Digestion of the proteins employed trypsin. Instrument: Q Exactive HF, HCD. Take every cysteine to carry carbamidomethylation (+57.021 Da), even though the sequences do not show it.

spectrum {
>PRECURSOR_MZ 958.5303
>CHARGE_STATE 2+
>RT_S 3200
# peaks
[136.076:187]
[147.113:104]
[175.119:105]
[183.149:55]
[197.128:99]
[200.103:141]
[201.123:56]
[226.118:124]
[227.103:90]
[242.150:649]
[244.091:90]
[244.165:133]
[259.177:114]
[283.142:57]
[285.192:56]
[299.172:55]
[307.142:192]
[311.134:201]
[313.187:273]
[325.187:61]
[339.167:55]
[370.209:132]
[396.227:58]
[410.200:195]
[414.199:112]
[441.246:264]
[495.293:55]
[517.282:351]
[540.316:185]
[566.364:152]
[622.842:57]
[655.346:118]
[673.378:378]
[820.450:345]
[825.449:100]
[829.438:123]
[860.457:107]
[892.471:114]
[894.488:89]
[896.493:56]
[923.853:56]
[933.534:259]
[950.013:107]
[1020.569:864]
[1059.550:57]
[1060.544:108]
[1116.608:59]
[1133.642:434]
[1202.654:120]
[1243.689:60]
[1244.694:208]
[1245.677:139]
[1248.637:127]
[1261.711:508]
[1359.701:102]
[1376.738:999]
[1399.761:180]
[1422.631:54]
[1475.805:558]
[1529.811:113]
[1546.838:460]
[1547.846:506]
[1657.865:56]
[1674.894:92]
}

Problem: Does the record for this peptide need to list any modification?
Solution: No.

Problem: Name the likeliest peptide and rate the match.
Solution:
* GALQAVDQLSLFRPLCK | 0.99

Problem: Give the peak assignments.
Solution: 1376.738 y11 | 1020.569 y8 | 242.150 b3 | 1475.805 y12 | 1261.711 y10 | 1547.846 y13 M+1 | 1546.838 y13 | 1133.642 y9 | 673.378 y5 | 517.282 y4 | 820.450 y6 | 313.187 ALQ internal | 441.246 b5 | 933.534 y7 | 1244.694 y10-NH3 | 307.142 y2 | 540.316 b6 | 1399.761 b13 | 200.103 QA internal | 370.209 b4 | 829.438 y14-NH3++ | 655.346 b7 | 1529.811 y13-NH3 | 414.199 QAVD internal | 950.013 prec-NH3++ | 147.113 y1 | 1359.701 y11-NH3 | 1674.894 y14 | 244.091 DQ internal | 894.488 y15++ | 1243.689 b12 | 1116.608 y9-NH3 | 622.842 y10-NH3++ | 201.123 LS internal | 896.493 b9 | 1657.865 y14-NH3 | 299.172 QAV internal

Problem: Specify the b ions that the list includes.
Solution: b3, b4, b5, b6, b7, b9, b12 and b13.

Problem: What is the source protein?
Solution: 2-hydroxyacyl-CoA lyase 2 (ILVBL, A1L0T0), residues 158 to 174.

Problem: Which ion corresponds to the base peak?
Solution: m/z 1376.738 is assigned as y11, that is, the last 11 residues (DQLSLFRPLCK), charge 1+.